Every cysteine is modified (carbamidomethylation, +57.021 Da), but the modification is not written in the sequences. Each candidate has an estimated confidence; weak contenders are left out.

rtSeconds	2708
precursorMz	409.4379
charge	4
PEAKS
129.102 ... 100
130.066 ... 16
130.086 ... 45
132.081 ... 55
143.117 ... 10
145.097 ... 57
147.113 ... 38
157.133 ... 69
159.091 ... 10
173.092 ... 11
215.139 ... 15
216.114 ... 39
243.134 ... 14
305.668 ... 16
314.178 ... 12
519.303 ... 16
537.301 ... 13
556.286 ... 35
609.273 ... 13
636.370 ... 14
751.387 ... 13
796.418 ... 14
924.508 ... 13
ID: GWDSDKSHLMEAMK, possible
Precursor neutral mass: 1633.722 Da
Fragment annotation:
129.102 y1-18
130.086 y1-17
147.113 y1
159.091 immonium W
216.114 a2
609.273 y5

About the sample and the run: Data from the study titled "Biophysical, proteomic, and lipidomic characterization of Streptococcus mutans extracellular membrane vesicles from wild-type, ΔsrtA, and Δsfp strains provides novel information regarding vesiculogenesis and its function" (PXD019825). The sample under study is from Streptococcus mutans serotype C. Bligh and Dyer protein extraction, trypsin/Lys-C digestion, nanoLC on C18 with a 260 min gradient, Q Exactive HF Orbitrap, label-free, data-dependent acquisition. Sample details: material: cytoplasmic membrane; medium: Terleckyj defined medium; genotype: sfp deletion. enzyme=trypsin. Instrument used: Q Exactive HF.